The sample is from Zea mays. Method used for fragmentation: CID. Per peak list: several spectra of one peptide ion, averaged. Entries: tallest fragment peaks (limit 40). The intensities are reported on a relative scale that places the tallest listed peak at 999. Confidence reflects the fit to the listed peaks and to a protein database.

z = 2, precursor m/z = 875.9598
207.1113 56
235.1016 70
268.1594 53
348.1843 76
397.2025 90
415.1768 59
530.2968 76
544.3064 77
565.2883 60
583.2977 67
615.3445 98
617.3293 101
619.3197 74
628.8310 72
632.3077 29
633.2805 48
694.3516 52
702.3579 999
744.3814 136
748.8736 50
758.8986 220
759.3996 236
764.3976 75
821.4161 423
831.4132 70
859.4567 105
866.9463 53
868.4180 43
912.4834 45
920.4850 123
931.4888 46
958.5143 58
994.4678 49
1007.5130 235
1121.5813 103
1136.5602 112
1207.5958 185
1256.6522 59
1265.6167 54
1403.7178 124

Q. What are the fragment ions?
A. 530.2968 y4 | 617.3293 y5 +S | 764.3976 y6 +F | 821.4161 y7 +G | 920.4850 y8 +V | 1007.5130 y9 +S | 1136.5602 y10 +E | 1207.5958 y11 +A | 1403.7178 y13 +PV | 702.3579 y13²⁺ | 758.8986 y14²⁺ +L | 235.1016 b2 +AY | 348.1843 b3 +L | 544.3064 b5 +PV | 615.3445 b6 +A | 744.3814 b7 +E | 831.4132 b8 +S | 207.1113 a2 | 866.9463 p-H2O²⁺ | 268.1594 int. PVA | 397.2025 int. PVAE | 583.2977 int. PVAESV | 759.3996 y14²⁺ iso1

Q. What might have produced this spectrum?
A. AYLPVAESVGFSNQLR
Confidence: 0.99

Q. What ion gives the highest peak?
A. The ion y13²⁺ gives the peak at m/z 702.3579; it corresponds to the last 13 residues (PVAESVGFSNQLR), charge 2+.

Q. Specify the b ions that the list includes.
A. b2, b3, b5, b6, b7 and b8.

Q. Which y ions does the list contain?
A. y4, y5, y6, y7, y8, y9, y10, y11, y13 and y14.